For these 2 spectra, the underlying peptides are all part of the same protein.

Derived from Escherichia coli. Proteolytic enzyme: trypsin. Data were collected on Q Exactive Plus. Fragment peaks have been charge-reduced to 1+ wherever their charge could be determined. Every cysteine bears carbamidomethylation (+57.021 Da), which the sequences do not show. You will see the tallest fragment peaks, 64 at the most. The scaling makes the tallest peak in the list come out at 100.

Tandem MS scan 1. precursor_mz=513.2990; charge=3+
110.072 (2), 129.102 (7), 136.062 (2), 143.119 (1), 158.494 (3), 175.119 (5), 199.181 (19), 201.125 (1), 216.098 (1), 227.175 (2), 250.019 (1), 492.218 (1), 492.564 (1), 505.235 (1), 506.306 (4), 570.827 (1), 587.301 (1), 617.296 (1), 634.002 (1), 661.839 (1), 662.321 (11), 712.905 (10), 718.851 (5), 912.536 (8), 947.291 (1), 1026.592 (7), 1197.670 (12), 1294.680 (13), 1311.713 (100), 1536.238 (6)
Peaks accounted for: y1 (175.119) | y8 (912.536) | y9²⁺ (506.306) | y10²⁺ (570.827) | y11 (1197.670) | y12 (1311.713) | y13²⁺ (712.905) | b2 (227.175) | y12-NH3 (1294.680) | a2 (199.181)
Best candidate: IINGEVPEGLKGRR
ID confidence: 99%

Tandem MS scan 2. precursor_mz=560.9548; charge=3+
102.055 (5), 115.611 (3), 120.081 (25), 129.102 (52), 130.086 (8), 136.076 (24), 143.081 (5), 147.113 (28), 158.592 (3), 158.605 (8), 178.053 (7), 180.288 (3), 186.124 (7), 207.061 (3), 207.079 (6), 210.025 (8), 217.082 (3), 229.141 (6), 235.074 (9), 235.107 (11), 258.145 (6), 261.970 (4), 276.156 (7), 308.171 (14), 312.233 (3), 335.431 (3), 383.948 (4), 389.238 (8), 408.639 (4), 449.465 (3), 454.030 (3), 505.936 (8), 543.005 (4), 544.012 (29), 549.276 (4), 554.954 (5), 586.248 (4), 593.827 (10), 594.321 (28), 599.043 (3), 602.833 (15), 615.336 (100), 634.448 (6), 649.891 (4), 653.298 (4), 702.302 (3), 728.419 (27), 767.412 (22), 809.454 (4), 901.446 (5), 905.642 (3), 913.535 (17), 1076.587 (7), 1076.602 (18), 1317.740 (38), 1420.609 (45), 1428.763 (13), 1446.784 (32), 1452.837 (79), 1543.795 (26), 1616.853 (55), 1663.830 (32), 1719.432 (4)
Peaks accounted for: y1 (147.113) | y2 (276.156) | y3 (389.238) | y5 (615.336) | y5²⁺ (308.171) | y6 (728.419) | y8 (913.535) | y9 (1076.602) | y10²⁺ (602.833) | y11 (1317.740) | y12 (1446.784) | y13²⁺ (767.412) | b2 (235.074) | y1-H2O (129.102) | y1-NH3 (130.086) | y2-H2O (258.145) | y10-H2O²⁺ (593.827) | y10-NH3²⁺ (594.321) | y12-H2O (1428.763) | a2 (207.079) | precursor-H2O³⁺ (554.954) | int(GK) (186.124) | int(SE) (217.082) | imm(E) (102.055) | imm(Y) (136.076)
Best candidate: M[Oxidation]SELQYGKIPELEK
ID confidence: 99%

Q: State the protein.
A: Chaperone protein ClpB (clpB, P63285).

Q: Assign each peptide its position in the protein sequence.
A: IINGEVPEGLKGRR (223-236), MSELQYGKIPELEK (498-511).

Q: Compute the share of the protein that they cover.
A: 3% (28 of 857 residues).